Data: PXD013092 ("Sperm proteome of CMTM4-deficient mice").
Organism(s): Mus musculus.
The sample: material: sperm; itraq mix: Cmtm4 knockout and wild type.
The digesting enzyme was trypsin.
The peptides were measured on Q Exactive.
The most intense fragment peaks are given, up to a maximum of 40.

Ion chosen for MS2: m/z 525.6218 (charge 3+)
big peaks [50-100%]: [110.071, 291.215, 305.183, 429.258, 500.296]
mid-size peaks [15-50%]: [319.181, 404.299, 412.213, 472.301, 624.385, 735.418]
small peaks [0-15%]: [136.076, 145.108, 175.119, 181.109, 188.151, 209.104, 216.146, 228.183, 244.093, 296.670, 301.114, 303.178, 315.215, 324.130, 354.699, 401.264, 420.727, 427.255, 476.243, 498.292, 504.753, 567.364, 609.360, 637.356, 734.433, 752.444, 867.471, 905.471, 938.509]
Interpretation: [+144.1021]-AVNAHADQGYIK[+144.1021]
Match probability: 0.99
Calculated mass: 1573.8456 Da
Error: -1.3 ppm
Bonds covered: 11 of 11
Species: Mus musculus
Observed mass: 1573.844 Da
Peak identities: y1 = 291.215; y2 = 404.299; y3 = 567.364; y4 = 624.385; y5 = 752.444; y6 = 867.471; y7 = 938.509; b1 = 216.146; b2 = 315.215; b3 = 429.258; b4 = 500.296; b5 = 637.356; b5²⁺ = 319.181; b6²⁺ = 354.699; b7²⁺ = 412.213; b8²⁺ = 476.243; b9²⁺ = 504.753; y5-NH3 = 735.418; a1 = 188.151; a3 = 401.264; a4 = 472.301; a5 = 609.360; AH-CO internal = 181.109; AH internal = 209.104; DQ internal = 244.093; DQG internal = 301.114; HAD internal = 324.130; H immonium = 110.071; Y immonium = 136.076; cleaved tag = 145.108